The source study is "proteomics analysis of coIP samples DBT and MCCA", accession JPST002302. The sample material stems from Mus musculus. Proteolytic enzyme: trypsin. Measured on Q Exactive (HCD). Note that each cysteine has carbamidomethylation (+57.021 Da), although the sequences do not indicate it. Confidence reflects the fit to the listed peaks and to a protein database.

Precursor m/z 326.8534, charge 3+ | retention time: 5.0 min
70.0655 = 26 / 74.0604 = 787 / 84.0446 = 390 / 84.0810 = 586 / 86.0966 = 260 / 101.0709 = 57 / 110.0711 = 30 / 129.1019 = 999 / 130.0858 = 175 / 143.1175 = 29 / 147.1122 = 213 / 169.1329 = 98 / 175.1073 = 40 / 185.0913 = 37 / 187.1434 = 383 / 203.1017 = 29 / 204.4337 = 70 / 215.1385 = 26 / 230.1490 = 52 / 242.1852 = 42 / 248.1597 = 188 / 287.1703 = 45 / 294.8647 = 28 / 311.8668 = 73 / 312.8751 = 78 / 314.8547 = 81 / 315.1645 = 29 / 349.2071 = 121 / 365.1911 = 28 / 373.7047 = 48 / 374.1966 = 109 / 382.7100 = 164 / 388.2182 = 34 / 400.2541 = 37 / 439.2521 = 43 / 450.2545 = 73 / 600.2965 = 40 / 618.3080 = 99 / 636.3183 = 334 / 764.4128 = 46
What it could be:
1. TLKGETTTK - very high
Elemental formula: C41H75N11O16
Monoisotopic mass: 977.5393 Da
Error: -1.0 ppm
Matched intensity: 88%
Backbone bonds with an ion: 8 of 8
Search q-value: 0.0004
Protein: Immunoglobulin G-binding protein G (spg, P06654)
Species: Streptococcus sp.
What each peak is: 74.0604 [y1 2+], 84.0446 [imm E-H2O], 84.0810 [imm K-NH3], 86.0966 [imm L/I], 129.1019 [y1-H2O], 130.0858 [y1-NH3], 147.1122 [y1], 175.1073 [y3 2+], 185.0913 [internal-TT-H2O], 187.1434 [a2], 203.1017 [internal-TT], 215.1385 [b2], 230.1490 [y2-H2O], 242.1852 [internal-LK], 248.1597 [y2], 315.1645 [internal-KGE], 349.2071 [y3], 373.7047 [y7-H2O 2+], 374.1966 [y7-NH3 2+], 382.7100 [y7 2+], 400.2541 [b4], 439.2521 [y8 2+], 450.2545 [y4], 618.3080 [y6-H2O], 636.3183 [y6], 764.4128 [y7]